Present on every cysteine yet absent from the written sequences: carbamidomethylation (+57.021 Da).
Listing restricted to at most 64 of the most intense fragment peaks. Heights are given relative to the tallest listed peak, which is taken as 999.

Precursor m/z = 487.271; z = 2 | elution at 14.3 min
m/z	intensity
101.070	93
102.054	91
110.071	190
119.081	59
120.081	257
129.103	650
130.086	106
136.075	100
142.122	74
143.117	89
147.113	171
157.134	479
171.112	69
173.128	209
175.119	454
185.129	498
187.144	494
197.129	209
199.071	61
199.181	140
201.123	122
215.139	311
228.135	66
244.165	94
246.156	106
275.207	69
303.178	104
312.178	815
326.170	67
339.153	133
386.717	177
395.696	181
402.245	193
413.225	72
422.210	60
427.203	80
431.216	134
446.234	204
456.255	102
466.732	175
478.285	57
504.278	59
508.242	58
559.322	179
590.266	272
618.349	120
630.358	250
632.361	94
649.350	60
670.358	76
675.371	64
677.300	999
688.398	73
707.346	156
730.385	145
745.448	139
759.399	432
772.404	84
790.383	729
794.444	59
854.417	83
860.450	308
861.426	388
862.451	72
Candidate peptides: {"ITEAIAEAR": "99%"}
Modifications: none | Elemental formula: C41H72N12O15 | Explained intensity: 25% | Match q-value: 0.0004 | Source protein: Transcription elongation factor GreA (greA, Q9KU89) | Protein positions: 28-36 | Observed mass: 972.527 Da
Fragment matches: 187.14 a2+ | 175.12 y1+ | 759.40 y7+ | 215.14 b2+ | 860.45 y8+ | 630.36 y6+ | 197.13 b2-H2O+ | 446.23 y4+ | 559.32 y5+ | 246.16 y2+ | 102.05 imm E | 326.17 b3-H2O+ | 422.21 y8-NH3++

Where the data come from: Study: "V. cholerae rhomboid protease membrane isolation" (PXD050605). The specimen is from Vibrio cholerae O1 biovar El Tor str. N16961. Recorded for this sample: strain: N16961; material: membrane fraction; fraction: gel band 10. Cleavage enzyme: trypsin. Data were collected on Orbitrap Fusion Lumos.